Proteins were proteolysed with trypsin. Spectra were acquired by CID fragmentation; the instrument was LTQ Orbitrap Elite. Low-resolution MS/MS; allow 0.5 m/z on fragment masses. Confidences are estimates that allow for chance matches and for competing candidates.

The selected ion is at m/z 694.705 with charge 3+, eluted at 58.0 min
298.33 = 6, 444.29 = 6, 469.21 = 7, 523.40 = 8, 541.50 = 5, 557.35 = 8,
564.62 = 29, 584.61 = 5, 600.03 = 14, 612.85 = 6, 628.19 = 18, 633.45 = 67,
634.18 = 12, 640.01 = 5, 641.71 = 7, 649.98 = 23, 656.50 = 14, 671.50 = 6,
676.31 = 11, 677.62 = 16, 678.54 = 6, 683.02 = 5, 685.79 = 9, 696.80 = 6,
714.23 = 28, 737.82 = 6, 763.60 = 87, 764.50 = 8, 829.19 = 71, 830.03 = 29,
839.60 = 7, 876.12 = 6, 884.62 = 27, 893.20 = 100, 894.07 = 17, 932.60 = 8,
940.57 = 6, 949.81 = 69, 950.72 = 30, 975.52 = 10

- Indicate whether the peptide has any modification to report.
  No modifications to list.

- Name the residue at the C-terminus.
  R, that is, arginine.

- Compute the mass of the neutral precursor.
  2081.093 Da, where the mass equals 3 times (m/z − 1.00728).

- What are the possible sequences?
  {"ALLQMVEVAGAVEDDPLRR": 0.99}

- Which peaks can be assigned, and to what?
  - 298.33: b_3
- 444.29: y_3
- 523.40: y_4-H2O
- 541.50: y_4
- 557.35: b_5
- 564.62: y_10(2+)
- 600.03: y_11(2+)
- 633.45: y_17(3+)
- 656.50: y_5 or b_6
- 714.23: y_13(2+) or b_14(2+)
- 763.60: y_14(2+)
- 829.19: y_15(2+)
- 884.62: b_8
- 893.20: y_16(2+)
- 940.57: y_17-H2O(2+)
- 949.81: y_17(2+)

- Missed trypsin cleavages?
  1 missed, following R18.

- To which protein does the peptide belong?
  Anion exchange protein (SLC4A2, A0A8C0QLX8), residues 654 to 672.

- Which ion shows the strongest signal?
  The peak at m/z 893.20 comes from y_16(2+), that is, the last 16 residues (QMVEVAGAVEDDPLRR), charge 2+.